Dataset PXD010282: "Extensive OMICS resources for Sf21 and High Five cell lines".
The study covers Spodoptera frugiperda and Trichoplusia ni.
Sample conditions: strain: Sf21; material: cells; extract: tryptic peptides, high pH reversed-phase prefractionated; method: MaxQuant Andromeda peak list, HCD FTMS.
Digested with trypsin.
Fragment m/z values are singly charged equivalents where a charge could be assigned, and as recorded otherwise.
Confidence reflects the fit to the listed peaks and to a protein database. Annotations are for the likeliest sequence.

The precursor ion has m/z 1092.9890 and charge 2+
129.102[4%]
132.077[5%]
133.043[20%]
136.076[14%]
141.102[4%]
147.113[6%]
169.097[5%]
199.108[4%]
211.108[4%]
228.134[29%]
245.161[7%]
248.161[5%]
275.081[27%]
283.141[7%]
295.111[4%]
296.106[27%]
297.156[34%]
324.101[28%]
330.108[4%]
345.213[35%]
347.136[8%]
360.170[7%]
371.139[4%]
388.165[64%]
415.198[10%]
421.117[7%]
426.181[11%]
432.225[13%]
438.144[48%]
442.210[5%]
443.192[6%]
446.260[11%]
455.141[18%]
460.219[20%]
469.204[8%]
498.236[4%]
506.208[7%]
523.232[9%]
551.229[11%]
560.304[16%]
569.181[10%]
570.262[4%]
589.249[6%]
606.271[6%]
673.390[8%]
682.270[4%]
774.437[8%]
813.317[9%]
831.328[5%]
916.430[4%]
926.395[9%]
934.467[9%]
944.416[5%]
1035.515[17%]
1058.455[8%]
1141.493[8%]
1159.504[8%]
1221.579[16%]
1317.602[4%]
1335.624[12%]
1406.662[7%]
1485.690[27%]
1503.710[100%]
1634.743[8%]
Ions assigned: 147.113 y1; 248.161 y2; 345.213 y3; 446.260 y4; 560.304 y5; 673.390 y6; 774.437 y7; 934.467 y8; 1035.515 y9; 1221.579 y11; 1335.624 y12; 1406.662 y13; 1503.710 y14; 1634.743 y15; 228.134 b2; 388.165 b3; 551.229 b4; 682.270 b5; 129.102 y1-H2O; 1317.602 y12-H2O; 1485.690 y14-H2O; 211.108 b2-NH3; 371.139 b3-NH3; 360.170 a3; 523.232 a4; 141.102 internal PA-CO; 169.097 internal PA; 199.108 internal TP; 275.081 internal NC[+57.0215]; 283.141 internal PAN; 295.111 internal YM; 296.106 internal C[+57.0215]Y-CO; 324.101 internal C[+57.0215]Y; 438.144 internal NC[+57.0215]Y; 455.141 internal C[+57.0215]YM; 469.204 internal PANGE; 569.181 internal NC[+57.0215]YM; 133.043 Imm-C(cam); 136.076 Imm-Y
Call: INC[+57.0215]YMPANGETC[+57.0215]TINTPTK
Confidence in the match: 99%
Lower-ranked matches: none close
Modifications: carbamidomethylation on C3 and carbamidomethylation on C12; Intensity explained: 75%; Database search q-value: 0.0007; Neutral mass: 2183.963 Da; Order not fixed by the main ion series: I1-N2, G9-E10